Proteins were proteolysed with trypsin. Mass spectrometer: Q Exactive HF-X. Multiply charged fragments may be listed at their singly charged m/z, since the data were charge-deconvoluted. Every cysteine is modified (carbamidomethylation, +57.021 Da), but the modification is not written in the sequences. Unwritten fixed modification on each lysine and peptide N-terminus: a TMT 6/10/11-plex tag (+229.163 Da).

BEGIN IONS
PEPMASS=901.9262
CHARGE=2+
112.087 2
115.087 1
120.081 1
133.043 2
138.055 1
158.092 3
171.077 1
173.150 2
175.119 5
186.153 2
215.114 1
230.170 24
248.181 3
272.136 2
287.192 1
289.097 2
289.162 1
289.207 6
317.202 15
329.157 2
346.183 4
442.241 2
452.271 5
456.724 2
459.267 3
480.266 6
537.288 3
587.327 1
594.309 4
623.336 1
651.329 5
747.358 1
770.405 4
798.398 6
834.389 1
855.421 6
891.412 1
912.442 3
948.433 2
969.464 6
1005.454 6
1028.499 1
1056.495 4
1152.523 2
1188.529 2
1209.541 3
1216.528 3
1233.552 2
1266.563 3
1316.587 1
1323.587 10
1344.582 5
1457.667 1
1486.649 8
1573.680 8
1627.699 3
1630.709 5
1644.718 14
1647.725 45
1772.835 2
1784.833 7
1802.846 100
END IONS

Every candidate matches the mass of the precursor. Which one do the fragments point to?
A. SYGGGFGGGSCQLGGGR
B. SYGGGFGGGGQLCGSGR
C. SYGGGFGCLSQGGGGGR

Pick A, SYGGGFGGGSCQLGGGR.

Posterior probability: 99%
Matched peaks: 1802.846 prec, 230.170 intact tag, 317.202 b(1), 1323.587 y(15), 1486.649 y(16), 855.421 b(7), 969.464 b(9), 289.207 a(1), 798.398 b(6), 480.266 b(2), 1005.454 y(11), 452.271 a(2), 175.119 y(1), 1344.582 b(12), 651.329 b(5), 1056.495 b(10), 346.183 y(4), 770.405 a(6), 594.309 b(4), 537.288 b(3), 1209.541 y(13), 1266.563 y(14), 158.092 y(1)-NH3, 459.267 y(5), 912.442 b(8), 1216.528 b(11), 329.157 y(4)-NH3, 133.043 imm(C(cam)), 948.433 y(10), 1152.523 y(12), 112.087 imm(R-NH3), 1188.529 a(11), 442.241 y(5)-NH3, 272.136 y(3)-NH3, 1316.587 a(12), 1028.499 a(10), 891.412 y(9), 1457.667 b(13), 289.162 y(3), 587.327 y(6), 215.114 y(2)-NH3, 834.389 y(8), 120.081 imm(F), 747.358 y(7), 623.336 a(5)